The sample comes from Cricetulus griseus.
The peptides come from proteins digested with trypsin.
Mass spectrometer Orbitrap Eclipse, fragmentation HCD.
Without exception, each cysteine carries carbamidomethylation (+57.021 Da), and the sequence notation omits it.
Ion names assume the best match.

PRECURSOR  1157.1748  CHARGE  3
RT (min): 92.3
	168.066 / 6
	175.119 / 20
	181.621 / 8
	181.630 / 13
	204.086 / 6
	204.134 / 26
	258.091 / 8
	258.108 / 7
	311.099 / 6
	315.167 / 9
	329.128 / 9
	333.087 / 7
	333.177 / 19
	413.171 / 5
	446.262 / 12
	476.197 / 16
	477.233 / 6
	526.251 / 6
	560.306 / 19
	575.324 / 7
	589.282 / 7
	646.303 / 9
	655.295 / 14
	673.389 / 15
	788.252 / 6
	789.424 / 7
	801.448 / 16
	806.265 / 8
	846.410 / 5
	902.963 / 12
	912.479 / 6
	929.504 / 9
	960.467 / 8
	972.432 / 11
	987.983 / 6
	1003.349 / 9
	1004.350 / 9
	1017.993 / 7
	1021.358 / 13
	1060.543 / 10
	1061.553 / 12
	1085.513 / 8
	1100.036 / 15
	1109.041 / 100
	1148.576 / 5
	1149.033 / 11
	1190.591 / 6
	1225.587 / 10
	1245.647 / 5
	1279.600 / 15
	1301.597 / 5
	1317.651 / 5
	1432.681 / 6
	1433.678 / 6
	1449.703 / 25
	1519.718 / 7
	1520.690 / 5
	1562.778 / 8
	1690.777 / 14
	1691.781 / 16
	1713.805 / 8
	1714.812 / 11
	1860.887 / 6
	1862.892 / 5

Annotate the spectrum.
{"204.134": "y2", "333.177": "y3", "446.262": "y4", "560.306": "y5", "673.389": "y6", "801.448": "y7", "929.504": "y8", "1060.543": "y9", "1317.651": "y11", "1432.681": "y12", "1519.718": "y13", "1690.777": "y15", "1860.887": "y17", "333.087": "b3", "806.265": "b7", "1021.358": "b9", "315.167": "y3-H2O", "912.479": "y8-NH3", "788.252": "b7-H2O", "1003.349": "b9-H2O", "329.128": "int. PCA", "476.197": "int. PCAF", "589.282": "int. PCAFI", "646.303": "int. PCAFIG", "1004.350": "b9-H2O+i", "1061.553": "y9+i", "1433.678": "y12+i", "1691.781": "y15+i"}

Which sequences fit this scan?
DGCSEQESQPCAFIGIGNSDQEMQQLNLEGK
ID confidence: 99%
Not ruled out: none in contention

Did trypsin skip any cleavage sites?
No.

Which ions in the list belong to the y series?
y2, y3, y4, y5, y6, y7, y8, y9, y11, y12, y13, y15 and y17.

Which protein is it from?
Recombining binding protein suppressor of hairless (Rbpj, A0A8C2M9S4), residues 116 to 146.